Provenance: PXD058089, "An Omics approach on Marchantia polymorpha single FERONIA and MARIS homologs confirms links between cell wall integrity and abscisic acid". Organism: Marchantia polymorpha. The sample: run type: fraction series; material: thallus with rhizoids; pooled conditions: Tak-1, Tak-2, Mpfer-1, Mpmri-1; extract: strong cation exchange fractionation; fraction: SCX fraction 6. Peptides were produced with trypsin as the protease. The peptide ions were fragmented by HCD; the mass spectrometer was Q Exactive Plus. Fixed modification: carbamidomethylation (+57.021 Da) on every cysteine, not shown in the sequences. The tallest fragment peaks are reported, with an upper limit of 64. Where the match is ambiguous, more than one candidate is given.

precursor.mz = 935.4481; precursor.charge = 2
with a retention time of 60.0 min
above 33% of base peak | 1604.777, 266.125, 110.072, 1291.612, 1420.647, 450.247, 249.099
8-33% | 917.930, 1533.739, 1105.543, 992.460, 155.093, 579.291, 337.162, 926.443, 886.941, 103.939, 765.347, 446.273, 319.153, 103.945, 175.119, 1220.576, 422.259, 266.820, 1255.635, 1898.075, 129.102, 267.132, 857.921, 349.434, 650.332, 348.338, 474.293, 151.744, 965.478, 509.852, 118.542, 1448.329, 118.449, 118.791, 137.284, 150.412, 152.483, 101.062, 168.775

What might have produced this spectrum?
HQAIEADLSETNDALSR
P(correct): 99%

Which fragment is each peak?
110.072 (Imm-H), 175.119 (y_1), 249.099 (b_2-NH3), 266.125 (b_2), 319.153 (b_3-H2O), 337.162 (b_3), 446.273 (y_4), 450.247 (b_4), 579.291 (b_5), 650.332 (b_6), 765.347 (b_7), 857.921 (y_16-H2O++), 926.443 (parent-H2O++), 965.478 (b_9), 992.460 (y_9), 1105.543 (y_10), 1220.576 (y_11), 1291.612 (y_12), 1420.647 (y_13), 1533.739 (y_14), 1604.777 (y_15)

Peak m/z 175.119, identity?
The peak at m/z 175.119 is y_1: the last residue (R), charge 1+.

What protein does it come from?
Enhancer of mRNA-decapping protein 4 C-terminal domain-containing protein (AXG93_4421s1190, A0A176WFF4), residues 790 to 806 (not unique: other genes encoding it, 1).

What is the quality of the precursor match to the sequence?
Since the calculated m/z is 935.4505, the error works out to -2.6 ppm.

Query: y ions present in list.
y1, y4, y9, y10, y11, y12, y13, y14 and y15.